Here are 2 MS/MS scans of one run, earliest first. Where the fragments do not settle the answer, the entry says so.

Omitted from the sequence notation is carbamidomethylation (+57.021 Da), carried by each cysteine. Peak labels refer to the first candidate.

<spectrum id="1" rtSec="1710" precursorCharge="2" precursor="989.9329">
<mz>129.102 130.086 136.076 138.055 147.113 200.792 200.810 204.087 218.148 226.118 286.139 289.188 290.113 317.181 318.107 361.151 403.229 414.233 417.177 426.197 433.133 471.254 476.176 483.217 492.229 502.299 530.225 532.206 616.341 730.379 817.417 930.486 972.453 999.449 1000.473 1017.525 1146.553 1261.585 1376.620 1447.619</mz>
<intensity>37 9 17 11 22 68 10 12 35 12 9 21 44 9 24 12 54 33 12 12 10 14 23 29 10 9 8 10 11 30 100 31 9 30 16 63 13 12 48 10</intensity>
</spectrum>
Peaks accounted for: {"y1": 147.113, "y2": 218.148, "y3": 289.188, "y4": 403.229, "y5": 502.299, "y6": 616.341, "y7": 730.379, "y8": 817.417, "y9": 930.486, "y10": 1017.525, "y11": 1146.553, "y12": 1261.585, "y13": 1376.620, "b3": 318.107, "b4": 417.177, "b5": 532.206, "y1-H2O": 129.102, "y1-NH3": 130.086, "a3": 290.113, "int. VDA": 286.139, "imm. Y": 136.076}
Proposed sequence: N[-17.0265]GYVDADDESLSNNVNAAK (70%)

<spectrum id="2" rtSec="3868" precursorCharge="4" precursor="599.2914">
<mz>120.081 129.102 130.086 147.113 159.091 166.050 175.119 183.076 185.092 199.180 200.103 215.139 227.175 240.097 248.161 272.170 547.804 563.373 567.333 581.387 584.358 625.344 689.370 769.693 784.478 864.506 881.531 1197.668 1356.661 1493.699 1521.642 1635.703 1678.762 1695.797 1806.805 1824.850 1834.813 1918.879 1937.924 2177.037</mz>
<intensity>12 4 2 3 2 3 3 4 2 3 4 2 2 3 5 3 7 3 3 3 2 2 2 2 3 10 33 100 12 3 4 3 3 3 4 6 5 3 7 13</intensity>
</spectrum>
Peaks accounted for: {"y1": 147.113, "y2": 248.161, "y6": 689.370, "y15": 1695.797, "y16": 1824.850, "y17": 1937.924, "b2": 200.103, "b13": 1521.642, "b16": 1834.813, "y1-H2O": 129.102, "y1-NH3": 130.086, "y11-H2O": 1197.668, "y15-NH3": 1678.762, "y19-H2O": 2177.037, "b2-NH3": 183.076, "a16": 1806.805, "int. IT": 215.139}
Proposed sequence: AQQELEEAEERADLAEQAITK, carrying a sodium ion in place of a proton (+21.982 Da) at an undetermined site (40%)

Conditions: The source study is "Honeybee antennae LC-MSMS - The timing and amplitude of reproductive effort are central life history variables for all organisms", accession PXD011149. The sample derives from Apis mellifera. The study asks why honey bees selected for royal jelly production raise far more queens, focusing on sensory differences in nurse bees. Antennal proteomes of nurse bees from unselected Italian bees and royal jelly bees (3 colonies each) were compared by label-free quantification. The peptides come from proteins digested with trypsin. The data come from Q Exactive.